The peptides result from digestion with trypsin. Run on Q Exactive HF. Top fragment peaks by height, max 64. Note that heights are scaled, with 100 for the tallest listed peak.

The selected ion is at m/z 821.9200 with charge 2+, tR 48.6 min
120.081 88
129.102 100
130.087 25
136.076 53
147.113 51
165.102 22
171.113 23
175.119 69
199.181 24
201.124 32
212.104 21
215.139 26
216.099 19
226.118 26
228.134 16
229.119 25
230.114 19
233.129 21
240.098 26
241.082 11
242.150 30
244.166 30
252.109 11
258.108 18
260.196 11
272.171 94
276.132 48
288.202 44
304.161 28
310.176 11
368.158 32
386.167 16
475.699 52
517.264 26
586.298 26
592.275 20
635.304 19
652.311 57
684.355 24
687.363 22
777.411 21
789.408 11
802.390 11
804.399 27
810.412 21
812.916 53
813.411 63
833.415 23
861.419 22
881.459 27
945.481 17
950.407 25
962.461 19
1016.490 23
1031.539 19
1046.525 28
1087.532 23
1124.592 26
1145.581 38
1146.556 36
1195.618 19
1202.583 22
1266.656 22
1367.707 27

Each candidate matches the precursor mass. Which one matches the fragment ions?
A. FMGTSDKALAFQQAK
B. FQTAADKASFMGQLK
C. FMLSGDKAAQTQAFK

B; FQTAADKASFMGQLK. Matched b and y ions: 1 for A, 11 for B and 1 for C.

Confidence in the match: confident
Peak identities: {"120.08": "imm. F", "129.10": "y1-H2O", "130.09": "y1-NH3", "147.11": "y1", "258.11": "internal AAD", "260.20": "y2", "276.13": "b2", "684.36": "y13 2+", "810.41": "y7", "812.92": "precursor-H2O 2+", "813.41": "precursor-NH3 2+", "833.42": "b8", "881.46": "y8", "1124.59": "y10", "1195.62": "y11", "1266.66": "y12", "1367.71": "y13"}